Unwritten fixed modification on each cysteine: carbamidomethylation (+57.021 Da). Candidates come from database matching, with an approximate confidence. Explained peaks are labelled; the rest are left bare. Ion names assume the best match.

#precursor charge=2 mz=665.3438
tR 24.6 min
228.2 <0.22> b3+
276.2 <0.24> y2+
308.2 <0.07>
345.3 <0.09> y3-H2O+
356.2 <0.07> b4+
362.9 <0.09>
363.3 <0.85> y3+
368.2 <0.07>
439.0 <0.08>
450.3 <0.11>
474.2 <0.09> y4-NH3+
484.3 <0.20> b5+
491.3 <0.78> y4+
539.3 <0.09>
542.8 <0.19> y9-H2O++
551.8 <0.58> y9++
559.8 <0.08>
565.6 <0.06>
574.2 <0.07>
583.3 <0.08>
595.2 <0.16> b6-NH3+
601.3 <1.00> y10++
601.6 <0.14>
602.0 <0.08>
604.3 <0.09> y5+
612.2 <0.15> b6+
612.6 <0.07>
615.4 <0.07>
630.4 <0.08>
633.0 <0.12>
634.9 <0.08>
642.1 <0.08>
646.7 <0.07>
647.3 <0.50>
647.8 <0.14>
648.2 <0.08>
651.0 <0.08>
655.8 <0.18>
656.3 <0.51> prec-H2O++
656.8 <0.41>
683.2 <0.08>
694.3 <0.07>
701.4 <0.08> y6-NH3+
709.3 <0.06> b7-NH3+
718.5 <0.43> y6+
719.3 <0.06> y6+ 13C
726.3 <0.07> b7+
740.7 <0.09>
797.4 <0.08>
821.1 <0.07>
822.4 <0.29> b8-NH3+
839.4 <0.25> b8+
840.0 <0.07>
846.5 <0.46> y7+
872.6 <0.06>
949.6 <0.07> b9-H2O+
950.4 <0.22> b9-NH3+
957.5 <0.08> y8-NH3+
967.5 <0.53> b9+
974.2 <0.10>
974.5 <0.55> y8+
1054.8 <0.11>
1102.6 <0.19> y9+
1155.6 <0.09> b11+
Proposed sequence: GAVQQQNLQSTR
Probability: 0.99
Not ruled out: nothing close
PTMs: none; Chemical formula: C53H92N20O20; Mass error: -5.0 ppm; Bonds covered: 10 of 11; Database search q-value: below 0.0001; Precursor neutral mass: 1328.673 Da

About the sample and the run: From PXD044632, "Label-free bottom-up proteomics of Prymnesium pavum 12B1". Taxon: Prymnesium parvum. Conditions of this sample: strain: 12B1; material: lyophilized cell pellet; extract: tryptic peptides (urea/SDS lysate). The proteins were cleaved with trypsin. Acquisition details: instrument Orbitrap Fusion, fragmentation CID. Fragment masses are of low resolution, good to about 0.5 m/z.